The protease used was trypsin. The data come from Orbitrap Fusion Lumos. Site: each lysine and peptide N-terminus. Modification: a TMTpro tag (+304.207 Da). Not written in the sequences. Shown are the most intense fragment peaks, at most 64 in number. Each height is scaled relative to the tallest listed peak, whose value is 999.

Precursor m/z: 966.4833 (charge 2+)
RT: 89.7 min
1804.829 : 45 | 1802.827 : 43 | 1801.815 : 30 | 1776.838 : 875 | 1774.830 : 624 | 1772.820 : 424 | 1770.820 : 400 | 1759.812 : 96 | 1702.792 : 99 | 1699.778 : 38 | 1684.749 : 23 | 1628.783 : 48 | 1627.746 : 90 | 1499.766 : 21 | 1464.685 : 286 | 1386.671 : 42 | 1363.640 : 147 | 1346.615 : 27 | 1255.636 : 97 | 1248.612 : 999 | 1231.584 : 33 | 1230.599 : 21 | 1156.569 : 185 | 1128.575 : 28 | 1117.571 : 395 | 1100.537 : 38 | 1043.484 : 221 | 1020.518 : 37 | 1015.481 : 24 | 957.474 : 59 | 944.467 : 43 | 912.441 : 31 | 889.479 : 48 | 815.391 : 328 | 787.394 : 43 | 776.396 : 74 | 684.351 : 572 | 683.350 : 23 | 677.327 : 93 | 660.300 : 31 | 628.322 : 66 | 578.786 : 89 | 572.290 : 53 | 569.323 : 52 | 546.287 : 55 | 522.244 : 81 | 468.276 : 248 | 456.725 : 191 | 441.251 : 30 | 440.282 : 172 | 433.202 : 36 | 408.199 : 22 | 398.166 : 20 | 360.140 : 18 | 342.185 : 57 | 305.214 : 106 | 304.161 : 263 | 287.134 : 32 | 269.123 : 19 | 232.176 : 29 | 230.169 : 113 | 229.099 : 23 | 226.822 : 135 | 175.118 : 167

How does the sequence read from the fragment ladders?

With a charge of 2+, the precursor at m/z 966.4833 amounts to 1930.952 Da as a neutral molecule.

y ladder, read from the C-terminal end, beginning with water plus a proton (19.018):
y1 175.118: +156.100 = R
y2 304.161: +129.043 = E
y3 433.202: +129.041 = E
y4 546.287: +113.085 = L/I
y5 677.327: +131.040 = M
y6 776.396: +99.069 = V
y7 889.479: +113.083 = L/I
y8 1020.518: +131.039 = M
y9 1117.571: +97.053 = P
y10 1248.612: +131.041 = M
y11 1363.640: +115.028 = D
y12 1464.685: +101.045 = T
How far from the last y ion to MH+? 467.27 = Y with the terminal +304.21

Reading from the N-terminal end, the b series starts at a proton (1.007):
b1 468.276: +467.269 = Y with the terminal +304.21
b2 569.323: +101.047 = T
b3 684.351: +115.028 = D
b4 815.391: +131.040 = M
b5 912.441: +97.050 = P
b6 1043.484: +131.043 = M
b7 1156.569: +113.085 = L/I
b8 1255.636: +99.067 = V
b9 1386.671: +131.035 = M
b10 1499.766: +113.095 = L/I
Whole peptide (MH+, less water) minus the last b ion: 414.18 = a stretch of undetermined residues

The spectrum is assigned to YTDMPMLVMLEER, calculated mass 1930.953 Da. Caveat: nothing in these steps tells L from I.

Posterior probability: 0.99
Peaks accounted for: y1 (175.118); int(MP) (229.099); y2-NH3 (287.134); y2 (304.161); tag ion (305.214); int(PML) (342.185); int(MPM) (360.140); y3 (433.202); a1 (440.282); int(PMLV) (441.251); b1 (468.276); y4 (546.287); b2 (569.323); int(PMLVM) (572.290); y5-NH3 (660.300); y5 (677.327); b3 (684.351); y6 (776.396); a4 (787.394); b4 (815.391); y7 (889.479); b5 (912.441); prec-H2O++ (957.474); y8 (1020.518); b6 (1043.484); y9-NH3 (1100.537); y9 (1117.571); a7 (1128.575); b7 (1156.569); y10-H2O (1230.599); y10-NH3 (1231.584); y10 (1248.612); b8 (1255.636); y11-NH3 (1346.615); y11 (1363.640); b9 (1386.671); y12 (1464.685); b10 (1499.766)